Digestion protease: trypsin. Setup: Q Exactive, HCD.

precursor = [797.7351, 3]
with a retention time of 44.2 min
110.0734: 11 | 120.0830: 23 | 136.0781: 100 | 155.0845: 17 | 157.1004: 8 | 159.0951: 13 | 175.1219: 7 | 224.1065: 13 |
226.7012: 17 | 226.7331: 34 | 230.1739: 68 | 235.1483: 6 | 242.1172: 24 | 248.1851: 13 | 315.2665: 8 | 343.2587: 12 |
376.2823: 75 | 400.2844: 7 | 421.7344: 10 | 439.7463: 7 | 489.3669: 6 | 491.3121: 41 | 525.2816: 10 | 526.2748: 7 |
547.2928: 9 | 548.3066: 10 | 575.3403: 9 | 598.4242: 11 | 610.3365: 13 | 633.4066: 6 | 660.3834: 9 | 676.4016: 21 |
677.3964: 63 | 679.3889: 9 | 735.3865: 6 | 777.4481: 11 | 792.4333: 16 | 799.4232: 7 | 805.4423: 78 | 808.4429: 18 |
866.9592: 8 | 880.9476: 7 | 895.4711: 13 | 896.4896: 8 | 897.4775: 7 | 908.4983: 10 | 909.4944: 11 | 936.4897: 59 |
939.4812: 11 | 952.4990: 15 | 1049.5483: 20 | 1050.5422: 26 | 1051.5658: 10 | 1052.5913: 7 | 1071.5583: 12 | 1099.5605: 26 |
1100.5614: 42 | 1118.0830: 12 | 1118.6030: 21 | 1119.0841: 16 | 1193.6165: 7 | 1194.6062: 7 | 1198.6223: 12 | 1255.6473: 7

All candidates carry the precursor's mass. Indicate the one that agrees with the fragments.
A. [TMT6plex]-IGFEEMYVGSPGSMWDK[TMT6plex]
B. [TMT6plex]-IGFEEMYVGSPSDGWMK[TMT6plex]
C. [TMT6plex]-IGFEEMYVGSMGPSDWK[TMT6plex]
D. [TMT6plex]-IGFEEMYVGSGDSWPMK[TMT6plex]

Pick A, [TMT6plex]-IGFEEMYVGSPGSMWDK[TMT6plex].

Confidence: 99%
Annotated peaks:
immonium F 120.0830
immonium Y 136.0781
int(PG) 155.0845
int(VG) 157.1004
immonium W 159.0951
int(GSP-H2O) 224.1065
tag ion 230.1739
int(GSP) 242.1172
a1 315.2665
b1 343.2587
y1 376.2823
b2 400.2844
y2 491.3121
y7^2 525.2816
b4 676.4016
y3 677.3964
a5 777.4481
b5 805.4423
y4 808.4429
y5 895.4711
y5 13C 896.4896
a6 908.4983
a6 13C 909.4944
b6 936.4897
y6 952.4990
y7 1049.5483
a7 1071.5583
b7 1099.5605
y9 1193.6165
y9 13C 1194.6062
b8 1198.6223
b9 1255.6473